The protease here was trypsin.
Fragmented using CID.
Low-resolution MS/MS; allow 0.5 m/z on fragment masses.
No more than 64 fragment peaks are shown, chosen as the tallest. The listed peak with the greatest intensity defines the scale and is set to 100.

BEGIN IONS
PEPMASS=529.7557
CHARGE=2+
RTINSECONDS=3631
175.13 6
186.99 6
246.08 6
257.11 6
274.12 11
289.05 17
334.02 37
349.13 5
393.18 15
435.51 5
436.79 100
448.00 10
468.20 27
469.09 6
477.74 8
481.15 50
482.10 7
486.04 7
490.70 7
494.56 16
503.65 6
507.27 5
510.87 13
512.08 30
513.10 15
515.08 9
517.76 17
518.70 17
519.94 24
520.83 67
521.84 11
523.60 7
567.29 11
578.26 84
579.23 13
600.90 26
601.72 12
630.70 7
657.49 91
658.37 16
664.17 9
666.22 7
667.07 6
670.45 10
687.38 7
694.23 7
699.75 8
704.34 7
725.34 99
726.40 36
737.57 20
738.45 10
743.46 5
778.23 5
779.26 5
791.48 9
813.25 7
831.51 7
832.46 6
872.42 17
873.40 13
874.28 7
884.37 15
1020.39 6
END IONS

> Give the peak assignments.
175.13: y1
246.08: y2
393.18: y3
578.26: y5
725.34: y6
872.42: y7
436.79: y7++
186.99: b2
334.02: b3
481.15: b4
666.22: b6
813.25: b7
884.37: b8
520.83: parent-H2O++
482.10: b4 M+1
579.23: y5 M+1
726.40: y6 M+1

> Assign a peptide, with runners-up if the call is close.
  DAFFGQFAR - 99%